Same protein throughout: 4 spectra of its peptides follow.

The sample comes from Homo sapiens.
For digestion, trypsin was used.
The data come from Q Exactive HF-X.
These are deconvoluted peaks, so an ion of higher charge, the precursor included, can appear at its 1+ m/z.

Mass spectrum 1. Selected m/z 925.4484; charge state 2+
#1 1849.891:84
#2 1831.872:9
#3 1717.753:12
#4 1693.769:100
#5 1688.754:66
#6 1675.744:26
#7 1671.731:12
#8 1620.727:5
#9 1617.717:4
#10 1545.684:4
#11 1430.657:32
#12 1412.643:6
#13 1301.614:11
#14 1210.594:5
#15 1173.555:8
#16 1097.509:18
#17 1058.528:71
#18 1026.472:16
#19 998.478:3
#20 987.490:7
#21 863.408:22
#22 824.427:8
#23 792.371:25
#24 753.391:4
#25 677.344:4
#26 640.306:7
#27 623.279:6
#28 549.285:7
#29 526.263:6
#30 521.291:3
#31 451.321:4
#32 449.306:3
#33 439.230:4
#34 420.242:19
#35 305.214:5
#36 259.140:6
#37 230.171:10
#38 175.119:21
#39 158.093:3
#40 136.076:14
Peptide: [TMTpro]-N[Deamidated]EQDAYAINSYTR (confidence 99%)
Peak labels: 136.076 imm(Y); 158.093 y1-NH3; 175.119 y1; 259.140 y2-NH3; 305.214 tag ion; 420.242 b1; 439.230 y3; 521.291 a2; 526.263 y4; 549.285 b2; 623.279 y5-NH3; 640.306 y5; 677.344 b3; 753.391 y6; 792.371 b4; 824.427 y7; 863.408 b5; 987.490 y8; 998.478 a6; 1026.472 b6; 1058.528 y9; 1097.509 b7; 1173.555 y10; 1210.594 b8; 1301.614 y11; 1412.643 y12-H2O; 1430.657 y12; 1849.891 precursor

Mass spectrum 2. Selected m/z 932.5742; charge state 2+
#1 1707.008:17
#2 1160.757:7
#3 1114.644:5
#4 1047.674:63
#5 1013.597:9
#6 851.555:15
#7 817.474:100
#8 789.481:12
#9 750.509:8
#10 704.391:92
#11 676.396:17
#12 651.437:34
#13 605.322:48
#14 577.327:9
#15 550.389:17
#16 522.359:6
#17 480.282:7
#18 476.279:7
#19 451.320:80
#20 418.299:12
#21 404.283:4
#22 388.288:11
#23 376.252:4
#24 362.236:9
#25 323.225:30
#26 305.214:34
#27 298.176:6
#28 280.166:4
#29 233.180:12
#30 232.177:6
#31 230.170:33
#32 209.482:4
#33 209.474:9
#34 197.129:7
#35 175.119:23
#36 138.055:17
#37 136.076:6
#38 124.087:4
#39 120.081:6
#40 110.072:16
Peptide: [TMTpro]-GNEVIPVTVTVK[TMTpro] (confidence 99%)
Peak labels: 197.129 internal PV; 280.166 internal PVT-H2O; 298.176 internal PVT; 305.214 tag ion; 362.236 b1; 451.320 y1; 476.279 b2; 550.389 y2; 577.327 a3; 605.322 b3; 651.437 y3; 676.396 a4; 704.391 b4; 750.509 y4; 789.481 a5; 817.474 b5; 851.555 y5; 1013.597 b7; 1047.674 y7; 1114.644 b8; 1160.757 y8

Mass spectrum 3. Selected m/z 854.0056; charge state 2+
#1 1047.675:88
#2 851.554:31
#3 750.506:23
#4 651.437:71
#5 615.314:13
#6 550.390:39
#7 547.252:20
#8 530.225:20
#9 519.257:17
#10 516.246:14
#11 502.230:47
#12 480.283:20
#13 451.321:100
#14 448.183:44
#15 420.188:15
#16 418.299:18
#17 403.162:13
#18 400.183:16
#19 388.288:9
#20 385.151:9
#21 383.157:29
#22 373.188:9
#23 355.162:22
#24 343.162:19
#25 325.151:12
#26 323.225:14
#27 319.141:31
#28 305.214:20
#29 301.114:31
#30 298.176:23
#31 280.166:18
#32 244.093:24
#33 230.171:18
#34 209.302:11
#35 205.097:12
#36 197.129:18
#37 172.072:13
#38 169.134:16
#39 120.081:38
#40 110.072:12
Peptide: FGNEVIPVTVTVK[TMTpro] (confidence 99%)
Peak labels: 120.081 imm(F); 169.134 internal PV-CO; 172.072 internal GN; 197.129 internal PV; 205.097 b2; 244.093 internal NE; 280.166 internal PVT-H2O; 298.176 internal PVT; 301.114 internal GNE; 305.214 tag ion; 319.141 b3; 325.151 internal NEV-H2O; 343.162 internal NEV; 400.183 internal GNEV; 420.188 a4; 448.183 b4; 451.321 y1; 519.257 a5; 530.225 b5-NH3; 547.252 b5; 550.390 y2; 651.437 y3; 750.506 y4; 851.554 y5; 1047.675 y7

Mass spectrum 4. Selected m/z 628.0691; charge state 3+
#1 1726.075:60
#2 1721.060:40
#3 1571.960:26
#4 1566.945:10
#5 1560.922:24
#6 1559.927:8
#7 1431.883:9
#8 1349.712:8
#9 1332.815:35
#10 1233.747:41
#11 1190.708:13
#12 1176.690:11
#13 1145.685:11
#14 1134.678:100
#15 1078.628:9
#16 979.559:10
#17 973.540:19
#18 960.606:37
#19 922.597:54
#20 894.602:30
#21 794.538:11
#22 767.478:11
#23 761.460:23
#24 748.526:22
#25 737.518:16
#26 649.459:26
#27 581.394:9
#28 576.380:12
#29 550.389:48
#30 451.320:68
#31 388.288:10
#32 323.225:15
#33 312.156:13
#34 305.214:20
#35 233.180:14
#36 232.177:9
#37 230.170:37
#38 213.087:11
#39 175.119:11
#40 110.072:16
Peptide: [TMTpro]-K[TMTpro]GQPDVVVK[TMTpro] (confidence 99%)
Peak labels: 213.087 internal PD; 305.214 tag ion; 312.156 internal PDV; 451.320 y1; 550.389 y2; 649.459 y3; 737.518 b1; 748.526 y4; 794.538 b2; 894.602 a3; 922.597 b3; 960.606 y6; 1134.678 b5; 1145.685 y8; 1233.747 b6; 1332.815 b7; 1431.883 b8

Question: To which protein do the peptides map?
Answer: Acetyl-CoA acetyltransferase, mitochondrial (ACAT1, P24752).

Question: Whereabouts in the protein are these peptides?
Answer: NEQDAYAINSYTR (209-221), FGNEVIPVTVTVK (231-243), GNEVIPVTVTVK (232-243), KGQPDVVVK (243-251).

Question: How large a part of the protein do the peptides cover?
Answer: Together they cover 34 out of 427 residues (8%).